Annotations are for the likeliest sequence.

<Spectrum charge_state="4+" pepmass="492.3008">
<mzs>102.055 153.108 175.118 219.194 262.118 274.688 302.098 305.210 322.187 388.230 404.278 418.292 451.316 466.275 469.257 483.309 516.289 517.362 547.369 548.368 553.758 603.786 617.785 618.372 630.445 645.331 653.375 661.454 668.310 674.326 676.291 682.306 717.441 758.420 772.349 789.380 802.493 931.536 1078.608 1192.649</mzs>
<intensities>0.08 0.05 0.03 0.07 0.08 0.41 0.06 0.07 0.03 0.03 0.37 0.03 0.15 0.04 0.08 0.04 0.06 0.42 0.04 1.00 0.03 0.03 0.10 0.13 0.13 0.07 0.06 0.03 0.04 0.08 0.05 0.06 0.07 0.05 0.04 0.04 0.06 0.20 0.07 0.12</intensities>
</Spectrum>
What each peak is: 451.316 = y1 +K(itraq8); 548.368 = y2 +P; 274.688 = y2²⁺; 661.454 = y3 +L; 404.278 = b1 +(itraq8)-V; 517.362 = b2 +L; 630.445 = b3 +I; 802.493 = b5 +GD; 931.536 = b6 +E; 1078.608 = b7 +F; 1192.649 = b8 +N; 262.118 = internal FN; 302.098 = internal GDE; 102.055 = imm E; 305.210 = whole tag
Possible identities:
#1 (itraq8)-VLIGDEFNLLPK(itraq8)	firm, 99%
Elemental formula: C78[13C]14H152N20[15N]2O24; Error: -1.0 ppm; Intensity explained: 71%; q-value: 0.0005; From protein: Heat shock protein 90 (PTTT1_LOCUS36965, A0A8J9SS28); Location: 364-375

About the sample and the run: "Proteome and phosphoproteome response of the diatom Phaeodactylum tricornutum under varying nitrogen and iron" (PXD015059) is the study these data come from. The sample is from Phaeodactylum tricornutum. Experimental condition: material: cells. For digestion, trypsin was used. MS/MS acquired on LTQ Orbitrap Velos.